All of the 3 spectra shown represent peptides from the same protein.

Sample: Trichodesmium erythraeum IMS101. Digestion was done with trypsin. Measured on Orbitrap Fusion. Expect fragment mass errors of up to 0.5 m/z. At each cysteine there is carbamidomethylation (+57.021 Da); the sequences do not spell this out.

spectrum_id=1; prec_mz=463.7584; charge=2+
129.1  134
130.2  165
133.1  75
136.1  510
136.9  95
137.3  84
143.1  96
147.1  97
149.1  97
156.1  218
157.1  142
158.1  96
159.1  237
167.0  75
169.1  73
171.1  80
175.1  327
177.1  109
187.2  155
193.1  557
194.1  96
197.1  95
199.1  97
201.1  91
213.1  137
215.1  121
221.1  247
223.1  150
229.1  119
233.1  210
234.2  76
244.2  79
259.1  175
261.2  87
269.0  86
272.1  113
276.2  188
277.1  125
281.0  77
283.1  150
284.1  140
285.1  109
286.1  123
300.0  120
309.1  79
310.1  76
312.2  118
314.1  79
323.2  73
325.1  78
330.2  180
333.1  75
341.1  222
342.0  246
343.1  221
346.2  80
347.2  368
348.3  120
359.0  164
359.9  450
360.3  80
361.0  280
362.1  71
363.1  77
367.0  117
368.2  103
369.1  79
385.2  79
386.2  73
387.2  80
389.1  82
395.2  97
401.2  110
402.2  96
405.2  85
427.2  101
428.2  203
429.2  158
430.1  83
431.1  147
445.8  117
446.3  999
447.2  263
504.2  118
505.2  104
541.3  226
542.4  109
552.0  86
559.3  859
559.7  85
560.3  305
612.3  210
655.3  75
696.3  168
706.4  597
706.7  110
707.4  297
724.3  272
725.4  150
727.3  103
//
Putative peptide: GYFLVATR, confident
Peak labels:
m/z 136.1: immonium Y
m/z 175.1: y1
m/z 193.1: a2
m/z 221.1: b2
m/z 259.1: y2-NH3
m/z 276.2: y2
m/z 330.2: y3-NH3
m/z 347.2: y3
m/z 368.2: b3
m/z 446.3: y4
m/z 447.2: y4 13C
m/z 559.3: y5
m/z 706.4: y6

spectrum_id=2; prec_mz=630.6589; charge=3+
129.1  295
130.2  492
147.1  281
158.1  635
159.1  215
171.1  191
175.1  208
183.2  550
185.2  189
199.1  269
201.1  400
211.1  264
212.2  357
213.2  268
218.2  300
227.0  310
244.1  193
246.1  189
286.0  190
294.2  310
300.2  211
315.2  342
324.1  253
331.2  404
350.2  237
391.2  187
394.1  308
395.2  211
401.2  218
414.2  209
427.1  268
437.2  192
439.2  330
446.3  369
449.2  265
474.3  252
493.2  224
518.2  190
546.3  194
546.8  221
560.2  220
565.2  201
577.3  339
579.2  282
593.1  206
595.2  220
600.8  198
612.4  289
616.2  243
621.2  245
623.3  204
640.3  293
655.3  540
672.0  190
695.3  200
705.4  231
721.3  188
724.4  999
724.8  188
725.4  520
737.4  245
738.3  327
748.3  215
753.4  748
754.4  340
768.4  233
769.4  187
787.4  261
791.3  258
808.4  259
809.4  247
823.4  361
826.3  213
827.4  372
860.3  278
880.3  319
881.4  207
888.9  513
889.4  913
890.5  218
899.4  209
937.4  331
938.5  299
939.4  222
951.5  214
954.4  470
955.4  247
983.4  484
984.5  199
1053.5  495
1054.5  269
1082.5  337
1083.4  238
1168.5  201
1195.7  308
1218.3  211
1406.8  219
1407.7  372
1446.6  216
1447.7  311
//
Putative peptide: IGEARPEWQVFMDLAK, confident
Peak labels:
m/z 129.1: y1-H2O
m/z 147.1: y1
m/z 159.1: immonium W
m/z 171.1: b2
m/z 218.2: y2
m/z 300.2: b3
m/z 331.2: y3
m/z 446.3: y4
m/z 560.2: y5-NH3 or y9-H2O++
m/z 577.3: y5
m/z 724.4: y6
m/z 753.4: b7
m/z 754.4: b7 13C
m/z 823.4: y7
m/z 860.3: y14++
m/z 889.4: y15++
m/z 951.5: y8

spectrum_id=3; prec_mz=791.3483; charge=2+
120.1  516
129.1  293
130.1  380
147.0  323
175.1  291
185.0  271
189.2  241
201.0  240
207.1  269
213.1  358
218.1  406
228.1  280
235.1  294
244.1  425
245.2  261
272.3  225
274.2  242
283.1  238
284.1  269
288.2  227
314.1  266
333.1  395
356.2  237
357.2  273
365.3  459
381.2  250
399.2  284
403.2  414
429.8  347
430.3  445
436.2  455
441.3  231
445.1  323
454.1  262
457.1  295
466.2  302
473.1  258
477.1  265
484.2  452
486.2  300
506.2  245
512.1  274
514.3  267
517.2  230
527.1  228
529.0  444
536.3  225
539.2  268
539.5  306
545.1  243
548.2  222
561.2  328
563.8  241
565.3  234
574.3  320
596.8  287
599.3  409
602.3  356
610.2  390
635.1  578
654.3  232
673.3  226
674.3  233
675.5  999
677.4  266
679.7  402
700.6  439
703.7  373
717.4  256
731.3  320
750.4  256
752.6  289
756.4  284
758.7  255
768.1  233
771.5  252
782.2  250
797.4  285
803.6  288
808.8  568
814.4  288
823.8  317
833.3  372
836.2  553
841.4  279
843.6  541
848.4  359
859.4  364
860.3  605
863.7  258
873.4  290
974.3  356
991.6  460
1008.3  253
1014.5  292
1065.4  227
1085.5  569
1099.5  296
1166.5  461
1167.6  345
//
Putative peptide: FSGSTQDEMYAFAK, confident
Peak labels:
m/z 129.1: y1-H2O
m/z 147.0: y1
m/z 207.1: a2
m/z 218.1: y2
m/z 235.1: b2
m/z 274.2: b3-H2O
m/z 365.3: y3
m/z 430.3: y7++
m/z 436.2: y4
m/z 599.3: y5
m/z 602.3: y10++
m/z 674.3: y12++
m/z 782.2: parent-H2O++
m/z 841.4: y7-H2O
m/z 859.4: y7
m/z 974.3: y8

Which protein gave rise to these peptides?
Oxidoreductase alpha (Molybdopterin) subunit (Tery_0404, Q119F5).

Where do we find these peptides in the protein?
FSGSTQDEMYAFAK (336-349), IGEARPEWQVFMDLAK (543-558), GYFLVATR (635-642).

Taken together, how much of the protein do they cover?
38 of its 741 residues (5%).